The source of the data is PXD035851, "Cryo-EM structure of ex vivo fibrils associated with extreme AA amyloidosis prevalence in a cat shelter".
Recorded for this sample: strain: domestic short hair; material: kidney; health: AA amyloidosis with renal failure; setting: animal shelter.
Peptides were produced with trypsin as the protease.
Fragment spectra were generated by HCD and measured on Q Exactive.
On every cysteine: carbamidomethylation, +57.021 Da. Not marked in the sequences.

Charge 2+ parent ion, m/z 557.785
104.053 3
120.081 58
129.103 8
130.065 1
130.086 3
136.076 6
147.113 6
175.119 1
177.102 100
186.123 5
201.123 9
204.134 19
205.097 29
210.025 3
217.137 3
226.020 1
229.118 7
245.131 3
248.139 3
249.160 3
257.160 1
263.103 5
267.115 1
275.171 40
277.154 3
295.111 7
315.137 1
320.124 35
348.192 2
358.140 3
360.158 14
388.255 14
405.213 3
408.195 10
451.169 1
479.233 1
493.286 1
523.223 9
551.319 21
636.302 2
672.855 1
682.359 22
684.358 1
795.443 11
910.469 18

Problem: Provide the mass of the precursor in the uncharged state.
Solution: Result 1113.555 Da; calc: (m/z − 1.00728) × 2.

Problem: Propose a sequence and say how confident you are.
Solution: GFDLMYIAGK
Confidence: firm

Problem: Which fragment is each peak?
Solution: 177.102 (a2), 120.081 (imm F), 275.171 (y3), 320.124 (b3), 205.097 (b2), 682.359 (y6), 551.319 (y5), 204.134 (y2), 910.469 (y8), 388.255 (y4), 360.158 (internal DLM), 795.443 (y7), 408.195 (internal LMY), 201.123 (internal DL-CO), 523.223 (internal DLMY), 129.103 (y1-H2O), 295.111 (internal MY), 229.118 (internal DL), 147.113 (y1), 136.076 (imm Y), 263.103 (internal FD), 186.123 (y2-H2O), 249.160 (internal YI-CO), 405.213 (internal YIAG), 277.154 (internal YI), 130.086 (y1-NH3), 104.053 (imm M), 245.131 (internal LM), 217.137 (internal LM-CO), 348.192 (internal YIA), 479.233 (internal MYIA), 267.115 (internal MY-CO), 257.160 (y3-H2O)